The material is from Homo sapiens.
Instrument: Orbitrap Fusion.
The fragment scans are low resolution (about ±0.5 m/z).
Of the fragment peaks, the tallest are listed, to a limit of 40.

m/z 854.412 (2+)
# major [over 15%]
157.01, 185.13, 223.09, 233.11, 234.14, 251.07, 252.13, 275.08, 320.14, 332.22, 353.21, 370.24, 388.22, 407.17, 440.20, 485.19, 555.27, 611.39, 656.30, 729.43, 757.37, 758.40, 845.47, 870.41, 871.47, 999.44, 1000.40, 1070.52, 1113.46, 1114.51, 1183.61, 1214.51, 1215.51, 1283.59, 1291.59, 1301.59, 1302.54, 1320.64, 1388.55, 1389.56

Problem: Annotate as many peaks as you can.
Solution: 157.01 -> b2, 234.14 -> y2-H2O, 252.13 -> y2, 320.14 -> b3, 353.21 -> y3, 407.17 -> b4, 440.20 -> y4, 555.27 -> y5, 656.30 -> y6, 757.37 -> y7, 758.40 -> y7 M+1, 845.47 -> precursor-H2O(2+), 870.41 -> y8, 871.47 -> y8 M+1, 999.44 -> y9, 1000.40 -> y9 M+1, 1113.46 -> y10, 1114.51 -> y10 M+1, 1214.51 -> y11, 1215.51 -> y11 M+1, 1283.59 -> y12-H2O, 1301.59 -> y12, 1302.54 -> y12 M+1, 1388.55 -> y13, 1389.56 -> y13 M+1

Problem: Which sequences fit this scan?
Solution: GVYSSTNELTTDSTPK[Label:13C(6)15N(2)]
Match confidence: 99%

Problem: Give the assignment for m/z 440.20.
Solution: m/z 440.20 is due to y4, that is, the last 4 residues (STPK), charge 1+.

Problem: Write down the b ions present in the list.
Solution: b2, b3 and b4.

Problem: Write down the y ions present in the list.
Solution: y2, y3, y4, y5, y6, y7, y8, y9, y10, y11, y12 and y13.

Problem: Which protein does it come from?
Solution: NEDD4-binding protein 1 (N4BP1, O75113), residues 413 to 428.